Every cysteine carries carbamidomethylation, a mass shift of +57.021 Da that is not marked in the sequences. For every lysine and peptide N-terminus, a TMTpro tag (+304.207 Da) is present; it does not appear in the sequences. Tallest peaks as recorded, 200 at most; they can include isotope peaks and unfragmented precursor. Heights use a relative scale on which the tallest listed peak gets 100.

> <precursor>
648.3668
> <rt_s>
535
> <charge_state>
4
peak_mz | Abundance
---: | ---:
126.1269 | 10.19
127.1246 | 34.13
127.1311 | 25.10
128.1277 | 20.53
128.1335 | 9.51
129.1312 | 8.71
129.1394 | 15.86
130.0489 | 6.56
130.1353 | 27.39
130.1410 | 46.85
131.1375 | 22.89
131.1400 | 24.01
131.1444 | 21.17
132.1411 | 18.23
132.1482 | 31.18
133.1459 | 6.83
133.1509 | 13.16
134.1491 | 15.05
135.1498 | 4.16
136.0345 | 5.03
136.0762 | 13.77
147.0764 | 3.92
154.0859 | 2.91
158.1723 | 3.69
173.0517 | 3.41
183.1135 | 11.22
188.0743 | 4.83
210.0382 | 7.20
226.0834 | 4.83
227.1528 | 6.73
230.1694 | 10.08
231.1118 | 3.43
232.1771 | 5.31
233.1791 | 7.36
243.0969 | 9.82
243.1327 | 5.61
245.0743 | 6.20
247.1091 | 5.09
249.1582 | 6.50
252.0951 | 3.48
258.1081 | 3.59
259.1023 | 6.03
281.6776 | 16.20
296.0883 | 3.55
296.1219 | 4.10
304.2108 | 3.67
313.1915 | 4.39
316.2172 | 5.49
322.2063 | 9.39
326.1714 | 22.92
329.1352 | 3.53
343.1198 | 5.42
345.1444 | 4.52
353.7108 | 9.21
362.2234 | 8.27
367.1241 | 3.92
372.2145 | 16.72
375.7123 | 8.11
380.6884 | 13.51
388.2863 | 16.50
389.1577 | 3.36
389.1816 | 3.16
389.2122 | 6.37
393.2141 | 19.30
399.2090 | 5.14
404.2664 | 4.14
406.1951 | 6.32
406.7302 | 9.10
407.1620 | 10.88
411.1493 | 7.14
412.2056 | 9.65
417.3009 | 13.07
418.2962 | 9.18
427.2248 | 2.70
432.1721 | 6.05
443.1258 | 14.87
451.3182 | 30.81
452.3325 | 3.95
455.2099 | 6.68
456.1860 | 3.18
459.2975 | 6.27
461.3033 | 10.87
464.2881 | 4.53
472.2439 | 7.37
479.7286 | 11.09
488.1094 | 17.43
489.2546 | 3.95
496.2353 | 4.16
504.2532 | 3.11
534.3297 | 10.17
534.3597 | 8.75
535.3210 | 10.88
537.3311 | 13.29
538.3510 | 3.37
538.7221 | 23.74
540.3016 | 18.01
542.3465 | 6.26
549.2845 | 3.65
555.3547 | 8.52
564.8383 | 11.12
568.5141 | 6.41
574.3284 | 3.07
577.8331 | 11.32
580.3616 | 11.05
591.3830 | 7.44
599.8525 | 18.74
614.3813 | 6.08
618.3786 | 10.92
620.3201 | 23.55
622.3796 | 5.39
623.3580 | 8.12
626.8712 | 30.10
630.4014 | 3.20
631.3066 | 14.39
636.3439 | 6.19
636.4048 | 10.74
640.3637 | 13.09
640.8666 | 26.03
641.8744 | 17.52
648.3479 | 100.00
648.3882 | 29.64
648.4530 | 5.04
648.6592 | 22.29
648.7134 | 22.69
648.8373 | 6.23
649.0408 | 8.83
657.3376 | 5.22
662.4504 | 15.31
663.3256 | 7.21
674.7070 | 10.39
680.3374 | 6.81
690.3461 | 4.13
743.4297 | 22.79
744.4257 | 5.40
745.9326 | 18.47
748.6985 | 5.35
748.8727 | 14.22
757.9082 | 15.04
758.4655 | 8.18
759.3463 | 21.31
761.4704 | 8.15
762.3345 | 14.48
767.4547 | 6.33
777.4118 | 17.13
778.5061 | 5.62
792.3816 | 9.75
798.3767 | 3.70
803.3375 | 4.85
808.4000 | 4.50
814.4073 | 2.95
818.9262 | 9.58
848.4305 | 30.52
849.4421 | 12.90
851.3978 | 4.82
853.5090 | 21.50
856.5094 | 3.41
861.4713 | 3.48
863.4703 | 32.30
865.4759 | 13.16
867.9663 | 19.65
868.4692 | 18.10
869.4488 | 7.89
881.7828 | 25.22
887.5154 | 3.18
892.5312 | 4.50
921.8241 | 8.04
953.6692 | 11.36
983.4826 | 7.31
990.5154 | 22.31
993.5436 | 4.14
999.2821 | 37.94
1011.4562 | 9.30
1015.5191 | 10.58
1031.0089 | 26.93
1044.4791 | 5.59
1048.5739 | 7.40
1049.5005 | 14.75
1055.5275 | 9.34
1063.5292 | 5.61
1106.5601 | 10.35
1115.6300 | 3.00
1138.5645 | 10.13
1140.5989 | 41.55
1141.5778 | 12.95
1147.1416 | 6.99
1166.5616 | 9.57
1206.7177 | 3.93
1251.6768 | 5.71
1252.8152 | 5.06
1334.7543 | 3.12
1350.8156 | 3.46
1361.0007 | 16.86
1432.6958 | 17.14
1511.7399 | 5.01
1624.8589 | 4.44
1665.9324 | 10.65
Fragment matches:
  126.13 reporter ion
  127.12 reporter ion
  127.13 reporter ion
  128.13 reporter ion
  128.13 reporter ion
  129.13 reporter ion
  129.14 reporter ion
  130.14 reporter ion
  130.14 reporter ion
  131.14 reporter ion
  131.14 reporter ion
  131.14 reporter ion
  132.14 reporter ion
  132.15 reporter ion
  133.15 reporter ion
  133.15 reporter ion
  134.15 reporter ion
  135.15 reporter ion
  136.08 Imm-Y
  281.68 y2-H2O++
  372.21 y3++
  451.32 y1
  580.36 y2
  620.32 b3
  640.87 b6++
  743.43 y3
  745.93 b8++
  848.43 b5
  856.51 y4
  867.97 b10++
  868.47 b10++ 13C
Candidate sequences:
1. EADEVKPLDELYEK, 0.99
Monoisotopic mass: 2589.4359 Da; Share of listed intensity explained: 27%; Bond coverage: 8 of 13; Protein: Sodium channel protein type 8 subunit alpha (SCN8A, Q9UQD0); Protein positions: 1027-1040; Organism: Homo sapiens

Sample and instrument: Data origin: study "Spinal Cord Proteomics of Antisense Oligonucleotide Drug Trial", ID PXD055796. Sampled organism(s): Homo sapiens. Sample conditions: run type: fraction series; material: spinal cord tissue; extract: high-pH reversed-phase peptide fraction; fraction: 57. The digestion used trypsin. These are HCD spectra acquired on Orbitrap Astral.